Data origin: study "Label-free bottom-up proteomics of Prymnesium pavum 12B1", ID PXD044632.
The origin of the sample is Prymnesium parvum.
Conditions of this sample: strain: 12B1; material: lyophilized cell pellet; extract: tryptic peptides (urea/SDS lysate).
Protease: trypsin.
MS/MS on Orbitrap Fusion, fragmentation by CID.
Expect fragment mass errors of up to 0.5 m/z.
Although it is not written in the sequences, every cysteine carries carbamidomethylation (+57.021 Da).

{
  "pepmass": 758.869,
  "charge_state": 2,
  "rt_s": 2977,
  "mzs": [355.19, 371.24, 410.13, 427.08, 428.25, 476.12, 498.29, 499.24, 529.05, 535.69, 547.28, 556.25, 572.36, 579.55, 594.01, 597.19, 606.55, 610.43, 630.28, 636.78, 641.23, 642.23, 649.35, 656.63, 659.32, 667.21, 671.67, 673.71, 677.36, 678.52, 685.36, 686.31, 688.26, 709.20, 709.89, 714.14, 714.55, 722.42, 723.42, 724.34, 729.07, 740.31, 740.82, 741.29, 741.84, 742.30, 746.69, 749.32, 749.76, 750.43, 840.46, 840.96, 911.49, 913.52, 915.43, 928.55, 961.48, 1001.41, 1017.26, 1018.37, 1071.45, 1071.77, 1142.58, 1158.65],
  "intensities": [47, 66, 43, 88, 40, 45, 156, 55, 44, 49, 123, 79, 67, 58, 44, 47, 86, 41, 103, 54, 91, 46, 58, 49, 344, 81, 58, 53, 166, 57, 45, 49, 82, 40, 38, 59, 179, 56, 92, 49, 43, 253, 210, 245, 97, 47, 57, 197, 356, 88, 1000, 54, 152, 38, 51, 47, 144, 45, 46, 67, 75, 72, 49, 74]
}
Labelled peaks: y4 at 476.12 | y5 +A at 547.28 | y8 +PPV at 840.46 | y9 +A at 911.49 | y10 +C at 1071.45 | y11 +S at 1158.65 | y12++ +T at 630.28 | b7 at 677.36 | b12 at 1142.58 | b7-H2O at 659.32 | precursor-H2O++ at 749.76 | b7 isotope at 678.52
Candidate peptides:
1. GLSTSCAPPVATAER (prob. 99%)
Theoretical neutral mass: 1515.7351 Da
Explained intensity: 39%
Bonds covered: 8 of 14
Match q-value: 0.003
Protein: Non-specific serine/threonine protein kinase (AB1Y20_010389, A0AB34IQY6)
Position in protein: 12-26
Species: Prymnesium parvum